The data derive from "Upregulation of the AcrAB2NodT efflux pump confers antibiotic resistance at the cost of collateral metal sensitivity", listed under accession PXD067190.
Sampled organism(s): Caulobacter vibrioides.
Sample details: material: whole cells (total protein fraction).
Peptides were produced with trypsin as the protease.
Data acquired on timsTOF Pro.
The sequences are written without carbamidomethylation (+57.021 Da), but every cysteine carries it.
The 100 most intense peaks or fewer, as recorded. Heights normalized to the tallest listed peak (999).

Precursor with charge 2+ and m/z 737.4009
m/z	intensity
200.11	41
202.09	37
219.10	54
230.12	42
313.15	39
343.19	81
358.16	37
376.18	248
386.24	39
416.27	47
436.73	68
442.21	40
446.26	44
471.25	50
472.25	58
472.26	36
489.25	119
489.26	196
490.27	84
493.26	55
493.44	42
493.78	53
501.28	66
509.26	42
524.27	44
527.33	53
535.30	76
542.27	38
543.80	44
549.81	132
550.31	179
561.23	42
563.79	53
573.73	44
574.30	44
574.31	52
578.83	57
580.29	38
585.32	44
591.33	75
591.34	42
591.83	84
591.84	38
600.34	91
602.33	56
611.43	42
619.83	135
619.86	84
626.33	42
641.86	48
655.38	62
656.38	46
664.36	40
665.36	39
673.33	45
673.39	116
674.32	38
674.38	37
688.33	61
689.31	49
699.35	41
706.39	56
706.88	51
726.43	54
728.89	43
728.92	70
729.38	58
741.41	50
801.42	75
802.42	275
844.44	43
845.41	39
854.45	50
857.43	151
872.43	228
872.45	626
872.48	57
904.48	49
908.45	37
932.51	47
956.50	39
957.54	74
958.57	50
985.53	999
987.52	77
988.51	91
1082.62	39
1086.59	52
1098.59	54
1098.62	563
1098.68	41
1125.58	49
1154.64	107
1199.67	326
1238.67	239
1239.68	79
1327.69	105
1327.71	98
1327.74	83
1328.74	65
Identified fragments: 376.18: y_4; 436.73: b_8^2; 471.25: y_5-H2O; 472.25: y_5-NH3; 489.26: y_5; 490.27: y_5 M+1; 493.26: b_9^2; 549.81: b_10^2; 550.31: b_10^2 M+1; 585.32: y_6-NH3; 591.33: b_11-H2O^2; 591.83: b_11-NH3^2; 600.34: b_11^2; 619.83: b_12-H2O^2; 655.38: y_7-H2O; 656.38: y_7-H2O M+1; 664.36: b_13^2; 673.39: y_7; 688.33: b_6; 728.89: prec-NH3^2; 801.42: b_7; 854.45: b_8-H2O; 872.45: b_8; 957.54: a_9; 985.53: b_9; 1098.62: b_10; 1199.67: b_11; 1238.67: b_12-H2O; 1239.68: b_12-H2O M+1; 1327.69: y_13-H2O; 1327.74: b_13; 1328.74: b_13 M+1
Top hit: KAMLEDIAILTGAQ
Est. probability: 0.99
Next best: none
Molecular formula: C64H112N16O21S
Intensity explained: 56%
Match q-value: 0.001
Species: Caulobacter vibrioides
Specificity: one end was not made by the enzyme